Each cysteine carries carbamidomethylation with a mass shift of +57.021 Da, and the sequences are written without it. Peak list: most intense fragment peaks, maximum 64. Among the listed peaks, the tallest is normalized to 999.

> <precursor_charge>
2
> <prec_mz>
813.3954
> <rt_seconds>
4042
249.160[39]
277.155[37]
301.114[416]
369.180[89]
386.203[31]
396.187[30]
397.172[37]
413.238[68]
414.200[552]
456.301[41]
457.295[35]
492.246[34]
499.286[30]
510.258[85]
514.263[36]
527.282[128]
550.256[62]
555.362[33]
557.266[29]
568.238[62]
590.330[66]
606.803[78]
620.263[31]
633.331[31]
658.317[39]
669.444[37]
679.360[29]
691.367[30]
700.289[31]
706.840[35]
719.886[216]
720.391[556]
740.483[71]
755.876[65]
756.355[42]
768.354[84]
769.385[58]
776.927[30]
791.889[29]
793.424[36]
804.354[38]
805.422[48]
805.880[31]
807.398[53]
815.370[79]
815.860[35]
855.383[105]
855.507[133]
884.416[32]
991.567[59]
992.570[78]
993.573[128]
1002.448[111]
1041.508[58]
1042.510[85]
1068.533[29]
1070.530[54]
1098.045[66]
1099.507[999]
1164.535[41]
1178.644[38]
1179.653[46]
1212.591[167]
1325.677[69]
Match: NGEIIPFSTVDYDR
How sure: high
Modified residues: none
Chemical formula: C72H108N18O25
Calculated monoisotopic mass: 1624.7733 Da
Mass error: +1.8 ppm
Precursor neutral mass: 1624.776 Da
Residues whose order the peaks leave open: N1-E3, T9-V10, D11-R14
Fragment annotation: 301.114 = b3+ | 386.203 = a4+ | 396.187 = b4-H2O+ | 397.172 = b4-NH3+ | 413.238 = int. GEII | 414.200 = b4+ | 499.286 = a5+ | 510.258 = b5-NH3+ | 527.282 = b5+ | 550.256 = y9++ | 568.238 = y4+ | 606.803 = y10++ | 768.354 = y6+ | 855.383 = y7+ | 1002.448 = y8+ | 1099.507 = y9+ | 1212.591 = y10+ | 1325.677 = y11+

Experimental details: The sample under study is from Adineta vaga. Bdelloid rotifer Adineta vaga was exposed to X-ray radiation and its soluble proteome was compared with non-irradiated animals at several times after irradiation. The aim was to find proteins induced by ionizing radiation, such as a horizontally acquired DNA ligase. Experimental condition: material: whole animal soluble protein extract. Enzyme: trypsin. The instrument in this experiment was timsTOF Pro.